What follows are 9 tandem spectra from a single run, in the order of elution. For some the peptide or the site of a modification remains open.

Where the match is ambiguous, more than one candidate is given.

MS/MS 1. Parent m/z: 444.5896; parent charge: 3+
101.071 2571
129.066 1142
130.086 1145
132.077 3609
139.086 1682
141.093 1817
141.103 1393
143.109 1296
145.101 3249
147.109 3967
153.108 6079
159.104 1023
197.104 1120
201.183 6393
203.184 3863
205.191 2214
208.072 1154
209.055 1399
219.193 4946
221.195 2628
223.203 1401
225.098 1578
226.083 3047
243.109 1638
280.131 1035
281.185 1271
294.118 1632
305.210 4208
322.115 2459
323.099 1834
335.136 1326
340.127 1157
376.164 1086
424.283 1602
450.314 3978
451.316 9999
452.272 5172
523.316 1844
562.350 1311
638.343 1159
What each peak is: 101.071: imm Q | 243.109: int. GGQ | 305.210: whole tag | 424.283: a1 | 451.316: y1 | 452.272: b1 | 523.316: b2 | 562.350: y2-NH3 | 638.343: b3
Peptide call: (itraq8)-FADGGQK(itraq8) with an M+1 precursor, 0.95
PTMs: an iTRAQ 8-plex tag on the N-terminus and an iTRAQ 8-plex tag on K7 | Molecular formula: C45[13C]14H95N15[15N]2O17 | Intensity explained: 29%

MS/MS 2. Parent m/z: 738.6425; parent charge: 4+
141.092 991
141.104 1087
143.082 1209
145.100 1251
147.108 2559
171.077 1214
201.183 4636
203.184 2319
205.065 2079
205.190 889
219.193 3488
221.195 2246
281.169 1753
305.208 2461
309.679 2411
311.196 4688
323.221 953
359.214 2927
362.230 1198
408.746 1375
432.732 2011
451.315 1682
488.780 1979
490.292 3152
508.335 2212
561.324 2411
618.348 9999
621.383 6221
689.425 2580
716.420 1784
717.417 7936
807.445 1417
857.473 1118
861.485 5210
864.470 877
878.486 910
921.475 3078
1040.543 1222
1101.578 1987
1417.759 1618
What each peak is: 490.292: b2 | 561.324: b3 | 618.348: b4 | 689.425: a5 | 717.417: b5 | 1101.578: y11
Peptide call: (itraq8)-QGAGVVTVTC(cam)TWWPGLWVAAGSGQR with an M+3 precursor, 0.60; or something unlisted, 0.40

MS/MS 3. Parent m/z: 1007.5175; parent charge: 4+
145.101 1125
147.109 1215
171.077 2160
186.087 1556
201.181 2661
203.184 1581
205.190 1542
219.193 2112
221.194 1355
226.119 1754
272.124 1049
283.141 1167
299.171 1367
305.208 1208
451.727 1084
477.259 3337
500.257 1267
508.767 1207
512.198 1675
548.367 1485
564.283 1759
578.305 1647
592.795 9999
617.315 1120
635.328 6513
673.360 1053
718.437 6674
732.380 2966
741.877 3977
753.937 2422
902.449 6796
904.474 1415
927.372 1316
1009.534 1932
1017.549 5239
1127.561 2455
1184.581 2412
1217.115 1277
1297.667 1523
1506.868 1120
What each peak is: 171.077: int. P(ox)G | 186.087: int. QG | 226.119: int. PQ | 272.124: int. P(ox)GT | 283.141: int. GPQ | 299.171: int. QGL | 477.259: b2 | 548.367: y2 | 578.305: b3 | 617.315: b4-H2O | 635.328: b4 | 718.437: y4 | 732.380: b5 | 753.937: y9++ | 902.449: b7 | 1017.549: y7 | 1127.561: b9 | 1184.581: b10 | 1297.667: b11 | 1506.868: y9
Peptide call: (itraq8)-GDTGPP(ox)GPQGLQGLP(ox)GTSGPP(ox)GENGK(itraq8)P(ox)GEP(ox)GPK(itraq8), 0.35; or something unlisted, 0.65

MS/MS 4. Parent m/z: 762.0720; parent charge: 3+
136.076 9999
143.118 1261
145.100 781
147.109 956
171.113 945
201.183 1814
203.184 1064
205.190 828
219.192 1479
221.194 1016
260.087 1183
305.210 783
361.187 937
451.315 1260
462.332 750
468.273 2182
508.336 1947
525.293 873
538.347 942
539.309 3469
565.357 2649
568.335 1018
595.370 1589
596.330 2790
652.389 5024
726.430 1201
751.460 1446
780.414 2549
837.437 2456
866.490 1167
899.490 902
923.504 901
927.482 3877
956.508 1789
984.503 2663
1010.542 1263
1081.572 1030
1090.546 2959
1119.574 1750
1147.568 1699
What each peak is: none
Peptide call: no peptide assigned

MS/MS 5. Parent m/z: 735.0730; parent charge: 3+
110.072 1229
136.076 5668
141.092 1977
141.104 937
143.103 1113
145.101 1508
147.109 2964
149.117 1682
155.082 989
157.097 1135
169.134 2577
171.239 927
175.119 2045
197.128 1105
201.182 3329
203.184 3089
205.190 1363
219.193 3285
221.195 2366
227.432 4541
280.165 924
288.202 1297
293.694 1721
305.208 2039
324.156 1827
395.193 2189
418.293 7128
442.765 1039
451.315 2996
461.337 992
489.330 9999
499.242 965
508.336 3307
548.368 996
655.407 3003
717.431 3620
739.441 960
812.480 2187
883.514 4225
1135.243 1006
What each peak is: 136.076: imm Y | 169.134: int. PV-CO | 197.128: int. PV | 324.156: int. PPE | 395.193: int. APPE | 418.293: b1 | 451.315: y1 | 461.337: a2 | 489.330: b2 | 508.336: y2 | 655.407: y3 | 812.480: b5 | 883.514: b6
Peptide call: (itraq8)-IAPPEAPVTGYM(ox)FGK(itraq8) with an M+1 precursor, 0.75; or (itraq8)-IAPPEAP(ox)VTGYMFGK(itraq8) with an M+1 precursor, 0.20

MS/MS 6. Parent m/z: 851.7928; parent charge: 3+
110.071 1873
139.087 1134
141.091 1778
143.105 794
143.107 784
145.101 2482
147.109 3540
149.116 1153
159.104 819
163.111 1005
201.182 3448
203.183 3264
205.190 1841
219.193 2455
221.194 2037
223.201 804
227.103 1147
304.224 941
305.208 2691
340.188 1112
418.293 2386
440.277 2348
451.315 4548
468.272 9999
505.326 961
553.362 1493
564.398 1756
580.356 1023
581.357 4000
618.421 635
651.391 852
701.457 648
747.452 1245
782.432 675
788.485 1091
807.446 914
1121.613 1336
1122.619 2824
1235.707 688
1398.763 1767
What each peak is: 110.071: imm H | 305.208: whole tag | 418.293: b1 | 451.315: y1 | 505.326: b2 | 564.398: y2 | 701.457: y3 | 747.452: b4 | 788.485: y4
Peptide call: (itraq8)-ISIEM(ox)N(deam)GTLEDQLSHLK(itraq8), 0.80; or something unlisted, 0.20

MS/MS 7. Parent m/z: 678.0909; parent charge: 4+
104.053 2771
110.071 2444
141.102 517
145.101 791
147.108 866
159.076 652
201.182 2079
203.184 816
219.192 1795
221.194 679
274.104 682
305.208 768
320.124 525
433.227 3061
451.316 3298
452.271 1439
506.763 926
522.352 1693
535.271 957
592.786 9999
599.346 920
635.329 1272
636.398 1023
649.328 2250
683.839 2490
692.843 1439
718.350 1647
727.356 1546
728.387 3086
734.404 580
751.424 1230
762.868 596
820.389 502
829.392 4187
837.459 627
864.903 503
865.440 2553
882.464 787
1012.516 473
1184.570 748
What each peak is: 104.053: imm M | 110.071: imm H | 159.076: int. SA | 274.104: int. SAD | 320.124: int. FGD | 433.227: b4++ | 451.316: y1 | 506.763: b5++ | 522.352: y2 | 535.271: b6++ | 592.786: b7++ | 599.346: b2 | 636.398: y3 | 649.328: b8++ | 683.839: b9-H2O++ | 692.843: b9++ | 727.356: b10-H2O++ | 728.387: b3 | 734.404: y4-NH3 | 751.424: y4 | 762.868: b11-H2O++ | 820.389: b12-H2O++ | 829.392: b12++ | 837.459: a4 | 864.903: b13++ | 865.440: b4 | 882.464: y5 | 1012.516: b5 | 1184.570: b7
Peptide call: (itraq8)-FFEHFGDLSSADAVMN(deam)NAK(itraq8), 0.80; or (itraq8)-FFEHFGDLSSADAVMNN(deam)AK(itraq8), 0.10

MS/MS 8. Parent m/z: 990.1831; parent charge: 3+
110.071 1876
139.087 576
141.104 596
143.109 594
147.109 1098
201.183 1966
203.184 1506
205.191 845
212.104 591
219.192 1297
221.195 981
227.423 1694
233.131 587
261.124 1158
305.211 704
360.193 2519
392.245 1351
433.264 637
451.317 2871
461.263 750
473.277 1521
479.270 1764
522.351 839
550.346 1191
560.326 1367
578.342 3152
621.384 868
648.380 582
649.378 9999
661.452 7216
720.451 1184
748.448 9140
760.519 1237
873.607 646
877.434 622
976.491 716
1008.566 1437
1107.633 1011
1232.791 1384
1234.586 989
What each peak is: 110.071: imm H | 305.211: whole tag | 433.264: b1 | 451.317: y1 | 522.351: y2 | 877.434: b4 | 976.491: b5 | 1234.586: b7
Peptide call: (itraq8)-QEWEVEEVLFHPNYNLNAK(itraq8) with an M+1 precursor, 0.65; or (itraq8)-QEWEVEEVLFHPN(deam)YNLNAK(itraq8), 0.05; or something unlisted, 0.30

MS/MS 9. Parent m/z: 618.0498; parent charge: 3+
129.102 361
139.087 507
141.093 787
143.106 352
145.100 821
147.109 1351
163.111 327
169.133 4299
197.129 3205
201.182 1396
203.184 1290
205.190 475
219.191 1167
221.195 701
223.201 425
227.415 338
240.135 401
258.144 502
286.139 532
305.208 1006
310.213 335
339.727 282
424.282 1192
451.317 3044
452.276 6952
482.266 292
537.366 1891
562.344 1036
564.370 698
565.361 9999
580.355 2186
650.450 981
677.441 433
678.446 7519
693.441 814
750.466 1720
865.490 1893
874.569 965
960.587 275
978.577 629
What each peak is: 169.133: int. PV-CO | 197.129: int. PV | 286.139: int. LN(deam)G | 310.213: int. IPV | 424.282: a1 | 451.317: y1 | 452.276: b1 | 537.366: a2 | 562.344: y2-H2O | 565.361: b2 | 580.355: y2 | 650.450: a3 | 678.446: b3 | 693.441: y3 | 750.466: y4 | 865.490: y5 | 874.569: b5 | 978.577: y6
Peptide call: (itraq8)-FLIPVLN(deam)GLEK(itraq8), 0.90
PTMs: an iTRAQ 8-plex tag on the N-terminus, deamidation on N7 and an iTRAQ 8-plex tag on K11 | Molecular formula: C74[13C]14H146N18[15N]2O22 | Intensity explained: 78%

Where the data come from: organism=Capra hircus. Recorded for this sample: strain: Anhui white goat; material: ovary; itraq mix: prepubertal and pubertal ovaries. Digestion protease: trypsin. The experiment used Q Exactive HF as its mass spectrometer.